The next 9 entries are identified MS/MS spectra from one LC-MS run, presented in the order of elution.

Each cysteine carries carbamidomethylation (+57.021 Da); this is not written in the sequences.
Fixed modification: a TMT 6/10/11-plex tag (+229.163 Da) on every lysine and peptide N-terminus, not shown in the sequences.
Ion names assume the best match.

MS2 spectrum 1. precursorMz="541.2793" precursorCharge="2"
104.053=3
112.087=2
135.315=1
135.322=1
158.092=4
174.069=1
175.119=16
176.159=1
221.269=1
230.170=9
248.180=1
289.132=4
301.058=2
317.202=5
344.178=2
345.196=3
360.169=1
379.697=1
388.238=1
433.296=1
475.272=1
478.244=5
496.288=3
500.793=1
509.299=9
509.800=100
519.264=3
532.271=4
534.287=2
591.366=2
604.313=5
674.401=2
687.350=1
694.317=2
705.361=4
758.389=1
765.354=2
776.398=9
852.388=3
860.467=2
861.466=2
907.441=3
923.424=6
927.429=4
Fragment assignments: y1 +R 175.119, y4 +TAM 478.244, y6 +SE 694.317, y7 +A 765.354, b1 +S 317.202, b2 +A 388.238, b3 +S 475.272, b4 +E 604.313, b5 +T 705.361, b6 +A 776.398, b7 +M 907.441, y1-NH3 158.092, y2-NH3 289.132, y3-NH3 360.169, b5-H2O 687.350, b6-H2O 758.389, p-H2O²⁺ 532.271, imm(M) 104.053, imm(R-NH3) 112.087, whole tag 230.170
Top candidate: SASETAMR (firm)
Mods: only the fixed ones
Formula: C40[13C]4H77N12[15N]O16S
Error: +0.4 ppm

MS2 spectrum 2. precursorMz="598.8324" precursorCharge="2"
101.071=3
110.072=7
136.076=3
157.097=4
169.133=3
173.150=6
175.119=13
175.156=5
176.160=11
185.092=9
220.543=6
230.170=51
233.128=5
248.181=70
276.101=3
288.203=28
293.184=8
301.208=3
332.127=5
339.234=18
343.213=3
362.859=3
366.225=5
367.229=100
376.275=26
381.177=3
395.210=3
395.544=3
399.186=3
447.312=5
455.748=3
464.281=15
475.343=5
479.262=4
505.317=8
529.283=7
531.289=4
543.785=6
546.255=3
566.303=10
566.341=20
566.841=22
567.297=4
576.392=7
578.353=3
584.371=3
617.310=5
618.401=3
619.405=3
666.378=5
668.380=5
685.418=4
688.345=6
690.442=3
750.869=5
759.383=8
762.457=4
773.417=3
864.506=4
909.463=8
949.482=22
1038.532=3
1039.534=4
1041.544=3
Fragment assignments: y1 +R 175.119, y2 +L 288.203, y5 +GAD 531.289, b1 +A 301.208, b4 +HLD 666.378, b7 +GAD 909.463, imm(H) 110.072, whole tag 230.170
Top candidate: AHLDGADLR (good)
Mods: only the fixed ones
Formula: C48[13C]4H86N15[15N]O16
Error: -0.8 ppm

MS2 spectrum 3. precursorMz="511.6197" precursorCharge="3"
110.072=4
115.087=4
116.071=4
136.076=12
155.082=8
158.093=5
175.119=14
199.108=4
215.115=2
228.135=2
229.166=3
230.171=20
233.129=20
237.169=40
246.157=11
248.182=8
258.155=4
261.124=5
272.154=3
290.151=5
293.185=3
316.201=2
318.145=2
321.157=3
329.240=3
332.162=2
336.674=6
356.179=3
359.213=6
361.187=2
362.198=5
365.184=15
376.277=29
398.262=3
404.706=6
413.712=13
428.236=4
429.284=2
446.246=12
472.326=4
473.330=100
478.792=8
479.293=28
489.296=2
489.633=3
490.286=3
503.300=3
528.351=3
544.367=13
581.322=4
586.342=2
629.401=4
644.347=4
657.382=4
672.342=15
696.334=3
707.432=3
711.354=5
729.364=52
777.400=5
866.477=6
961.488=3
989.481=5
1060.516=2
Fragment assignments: y1 +K 376.277, y2 +P 473.330, y2²⁺ 237.169, y3 +A 544.367, y4 +Y 707.432, b1 +E 359.213, b2 +S 446.246, b4 +PE 672.342, b5 +G 729.364, b7 +PY 989.481, b8 +A 1060.516, b2-H2O 428.236, b5-H2O 711.354, a4 644.347, a7 961.488, int(GP) 155.082, int(PY-CO) 233.129, int(PY) 261.124, int(GPY) 318.145, int(PYA) 332.162, imm(Y) 136.076, whole tag 230.171
Top candidate: ESPEGPYAPK (firm)
Mods: only the fixed ones
Formula: C64[13C]8H111N13[15N]2O21
Error: +5.5 ppm

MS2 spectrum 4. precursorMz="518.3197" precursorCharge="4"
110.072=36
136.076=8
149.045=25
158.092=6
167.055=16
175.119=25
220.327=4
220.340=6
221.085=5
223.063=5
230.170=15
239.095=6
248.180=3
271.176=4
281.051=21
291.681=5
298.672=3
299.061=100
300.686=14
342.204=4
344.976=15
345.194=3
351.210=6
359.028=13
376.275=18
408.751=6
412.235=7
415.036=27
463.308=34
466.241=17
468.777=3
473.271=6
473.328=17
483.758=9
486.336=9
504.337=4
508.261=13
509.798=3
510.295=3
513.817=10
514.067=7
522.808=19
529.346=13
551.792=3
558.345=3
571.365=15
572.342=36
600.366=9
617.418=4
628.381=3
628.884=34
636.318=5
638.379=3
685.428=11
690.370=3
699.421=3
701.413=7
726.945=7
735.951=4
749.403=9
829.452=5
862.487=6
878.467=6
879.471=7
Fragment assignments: y1 +K 376.275, y2 +S 463.308, y3 +H 600.366, y3²⁺ 300.686, y4 +T 701.413, y4²⁺ 351.210, b3²⁺ +NKD 408.751, b4²⁺ +E 473.271, b5²⁺ +V 522.808, b6²⁺ +V 572.342, b7²⁺ +L 628.884, b8²⁺ +L 685.428, b9²⁺ +T 735.951, y3-H2O²⁺ 291.681, y4-H2O²⁺ 342.204, b9-H2O²⁺ 726.945, p-H2O⁴⁺ 513.817, imm(H) 110.072, whole tag 230.170, p-H2O⁴⁺ 13C 514.067
Top candidate: NKDEVVLLTHSK (firm)
Mods: only the fixed ones
Formula: C84[13C]12H163N20[15N]3O26
Error: +2.1 ppm
Apparently also in the isolation window: LLDAGYR/2 at m/z 518.80, with y1 175.119, y4 466.241, b3 571.365, b5 699.421, b6 862.487

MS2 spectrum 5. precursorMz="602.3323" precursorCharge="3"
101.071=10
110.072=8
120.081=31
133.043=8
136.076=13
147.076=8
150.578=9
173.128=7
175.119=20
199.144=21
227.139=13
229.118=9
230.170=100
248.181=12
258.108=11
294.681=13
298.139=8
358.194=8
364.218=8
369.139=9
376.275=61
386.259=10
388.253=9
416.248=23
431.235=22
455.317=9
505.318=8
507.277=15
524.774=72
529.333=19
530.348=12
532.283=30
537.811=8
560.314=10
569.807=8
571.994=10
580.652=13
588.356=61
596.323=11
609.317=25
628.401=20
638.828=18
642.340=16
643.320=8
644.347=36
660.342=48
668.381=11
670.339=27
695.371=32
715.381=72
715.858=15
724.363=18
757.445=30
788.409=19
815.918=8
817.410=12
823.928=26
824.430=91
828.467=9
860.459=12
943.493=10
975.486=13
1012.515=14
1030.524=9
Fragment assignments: y1 +K 376.275, y3 +PD 588.356, y3²⁺ 294.681, y7²⁺ 524.774, y9²⁺ +VE 638.828, y10²⁺ +I 695.371, b1 +W 416.248, b2 +I 529.333, b3 +V 628.401, b4 +E 757.445, b8²⁺ 609.317, y4-NH3²⁺ 364.218, y6-H2O 943.493, y7-H2O 1030.524, a1 388.253, p-H2O³⁺ 596.323, imm(C(cam)) 133.043, whole tag 230.170
Top candidate: WIVESGCRPDK (firm)
Mods: only the fixed ones
Formula: C74[13C]8H131N19[15N]2O22S
Error: +2.4 ppm

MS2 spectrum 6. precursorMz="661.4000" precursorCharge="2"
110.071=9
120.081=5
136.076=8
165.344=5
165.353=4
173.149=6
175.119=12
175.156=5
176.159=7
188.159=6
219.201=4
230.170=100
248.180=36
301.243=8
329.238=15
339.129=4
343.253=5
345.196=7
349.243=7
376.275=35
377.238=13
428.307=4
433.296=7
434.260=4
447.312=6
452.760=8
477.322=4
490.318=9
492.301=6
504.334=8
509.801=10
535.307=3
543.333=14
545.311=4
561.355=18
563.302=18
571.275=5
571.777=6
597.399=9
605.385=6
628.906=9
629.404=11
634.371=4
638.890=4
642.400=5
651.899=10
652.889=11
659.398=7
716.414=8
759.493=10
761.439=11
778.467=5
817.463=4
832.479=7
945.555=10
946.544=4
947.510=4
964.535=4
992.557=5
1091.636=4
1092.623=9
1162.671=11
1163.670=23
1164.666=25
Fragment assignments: y1 +K 376.275, y2 +N 490.318, y3 +A 561.355, y5 +VV 759.493, y7 +GE 945.555, b1 +F 377.238, b2 +G 434.260, b3 +E 563.302, b5 +VV 761.439, b6 +A 832.479, a1 349.243, a3 535.307, p-NH3²⁺ 652.889, imm(F) 120.081, whole tag 230.170
Top candidate: FGEVVANK (firm)
Mods: only the fixed ones
Formula: C55[13C]8H102N12[15N]2O16
Error: +3.6 ppm

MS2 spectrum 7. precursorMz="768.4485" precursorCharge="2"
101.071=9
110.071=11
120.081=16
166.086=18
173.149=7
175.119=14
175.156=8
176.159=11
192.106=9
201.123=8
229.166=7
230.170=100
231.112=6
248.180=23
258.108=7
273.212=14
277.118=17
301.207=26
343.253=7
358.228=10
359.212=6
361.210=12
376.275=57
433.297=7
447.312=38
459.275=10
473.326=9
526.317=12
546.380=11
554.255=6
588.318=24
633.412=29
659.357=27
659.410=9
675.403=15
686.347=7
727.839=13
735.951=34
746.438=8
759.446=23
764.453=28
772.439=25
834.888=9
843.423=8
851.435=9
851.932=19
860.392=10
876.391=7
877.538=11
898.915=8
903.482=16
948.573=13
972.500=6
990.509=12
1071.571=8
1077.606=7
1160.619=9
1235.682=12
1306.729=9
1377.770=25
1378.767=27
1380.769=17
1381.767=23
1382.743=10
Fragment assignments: y1 +K 376.275, y2 +A 447.312, y3 +V 546.380, y4 +S 633.412, y5 +M 764.453, y6 +I 877.538, y7 +A 948.573, y8 +E 1077.606, y10 +GT 1235.682, b1 +A 301.207, b2 +G 358.228, b3 +T 459.275, b4 +E 588.318, b5 +A 659.357, b6 +I 772.439, b7 +M 903.482, b8 +S 990.509, b10 +VA 1160.619, y5-H2O 746.438, b8-H2O 972.500, b9-H2O 1071.571, a1 273.212, p-H2O²⁺ 759.446, whole tag 230.170
Top candidate: AGTEAIMSVAK (firm)
Mods: only the fixed ones
Formula: C61[13C]8H120N14[15N]2O20S
Error: +1.9 ppm

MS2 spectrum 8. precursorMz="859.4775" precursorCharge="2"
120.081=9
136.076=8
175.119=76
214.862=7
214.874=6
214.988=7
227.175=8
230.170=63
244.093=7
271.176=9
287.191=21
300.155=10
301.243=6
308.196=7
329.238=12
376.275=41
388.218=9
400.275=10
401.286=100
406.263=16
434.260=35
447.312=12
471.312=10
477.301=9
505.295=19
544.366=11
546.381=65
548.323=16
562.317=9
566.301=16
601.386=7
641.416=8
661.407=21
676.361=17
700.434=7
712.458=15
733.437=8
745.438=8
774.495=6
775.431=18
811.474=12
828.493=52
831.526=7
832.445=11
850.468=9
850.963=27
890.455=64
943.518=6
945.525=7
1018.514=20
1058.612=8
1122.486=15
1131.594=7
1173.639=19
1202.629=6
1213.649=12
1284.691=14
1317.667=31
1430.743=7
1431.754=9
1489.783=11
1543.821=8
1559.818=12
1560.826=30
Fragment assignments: y1 +R 175.119, y3 +LI 401.286, y6 +LAD 700.434, y7 +Q 828.493, y8 +D 943.518, y11 +GNV 1213.649, y12 +A 1284.691, y13 +F 1431.754, b1 +G 287.191, b2 +F 434.260, b3 +A 505.295, b4 +G 562.317, b5 +N 676.361, b6 +V 775.431, b7 +D 890.455, b8 +Q 1018.514, b9 +L 1131.594, b10 +A 1202.629, b11 +D 1317.667, b12 +L 1430.743, b13 +I 1543.821, y2-NH3 271.176, y7-NH3 811.474, a2 406.263, a3 477.301, p-H2O²⁺ 850.468, p-NH3²⁺ 850.963, int(LI) 227.175, int(DQ) 244.093, int(LAD) 300.155, imm(F) 120.081, whole tag 230.170
Top candidate: GFAGNVDQLADLIR (firm)
Mods: only the fixed ones
Formula: C73[13C]4H125N20[15N]O23
Error: +2.5 ppm

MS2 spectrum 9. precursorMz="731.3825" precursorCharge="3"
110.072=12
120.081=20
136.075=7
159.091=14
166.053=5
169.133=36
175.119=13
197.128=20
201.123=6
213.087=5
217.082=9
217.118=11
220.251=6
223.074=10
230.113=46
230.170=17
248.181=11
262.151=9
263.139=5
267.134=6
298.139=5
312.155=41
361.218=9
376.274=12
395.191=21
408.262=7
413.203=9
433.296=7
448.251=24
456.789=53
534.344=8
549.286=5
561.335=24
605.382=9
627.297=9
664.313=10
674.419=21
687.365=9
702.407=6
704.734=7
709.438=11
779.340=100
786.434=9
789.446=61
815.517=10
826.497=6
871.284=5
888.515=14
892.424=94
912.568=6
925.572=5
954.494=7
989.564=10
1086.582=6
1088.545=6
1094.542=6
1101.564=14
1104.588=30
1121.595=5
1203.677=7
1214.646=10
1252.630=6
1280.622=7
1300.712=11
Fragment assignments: y1 +R 175.119, y2 +S 262.151, y3 +V 361.218, y4 +S 448.251, y5 +I 561.335, y6 +I 674.419, y7 +D 789.446, y8 +V 888.515, y9 +T 989.564, y10 +D 1104.588, y12 +PV 1300.712, b3 +DGF 549.286, b4 +D 664.313, b5 +D 779.340, b6 +L 892.424, b8 +PV 1088.545, y10-H2O 1086.582, int(PV-CO) 169.133, int(PV) 197.128, int(TV) 201.123, int(DT) 217.082, int(PVD) 312.155, int(PVDT) 413.203, int(PVDTVD) 627.297, imm(F) 120.081, whole tag 230.170
Top candidate: DGFDDLPVDTVDIISVSR (firm)
Mods: only the fixed ones
Formula: C93[13C]4H155N22[15N]O34
Error: +2.1 ppm

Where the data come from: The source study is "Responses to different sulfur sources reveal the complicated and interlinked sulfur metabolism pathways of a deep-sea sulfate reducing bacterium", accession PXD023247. Sample from Oceanidesulfovibrio marinus. Sample details: run type: fraction series; strain: CS1; material: cells. Proteolysis was carried out with trypsin. The peptide ions were fragmented by HCD; the mass spectrometer was Q Exactive Plus.